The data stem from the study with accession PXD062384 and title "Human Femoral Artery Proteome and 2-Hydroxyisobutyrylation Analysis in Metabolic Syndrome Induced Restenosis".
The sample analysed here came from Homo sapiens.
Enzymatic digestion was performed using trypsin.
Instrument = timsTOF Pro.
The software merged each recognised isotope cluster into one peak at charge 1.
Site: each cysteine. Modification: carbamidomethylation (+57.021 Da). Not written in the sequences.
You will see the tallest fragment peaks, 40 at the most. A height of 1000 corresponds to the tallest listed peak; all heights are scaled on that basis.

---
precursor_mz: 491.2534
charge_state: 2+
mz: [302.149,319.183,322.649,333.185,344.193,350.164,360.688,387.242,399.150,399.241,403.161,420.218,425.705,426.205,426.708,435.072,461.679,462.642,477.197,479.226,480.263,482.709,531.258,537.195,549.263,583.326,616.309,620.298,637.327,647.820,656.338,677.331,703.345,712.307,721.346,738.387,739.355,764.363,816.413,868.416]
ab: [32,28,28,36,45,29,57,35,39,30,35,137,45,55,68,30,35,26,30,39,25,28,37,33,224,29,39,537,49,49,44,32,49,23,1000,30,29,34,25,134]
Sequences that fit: {"LFTAESGTR": 0.99}
Calculated monoisotopic mass: 980.4927 Da
Bond coverage: 6 of 8
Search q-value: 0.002
Protein: Collagen alpha-1(XIV) chain (COL14A1, Q05707)
Residues: 1123-1131
Specificity: one end was not made by the enzyme
Annotated peaks: 333.185 y3; 344.193 b3-H2O; 420.218 y4; 425.705 y8-H2O++; 531.258 y5-H2O; 549.263 y5; 620.298 y6; 703.345 y7-H2O; 721.346 y7; 868.416 y8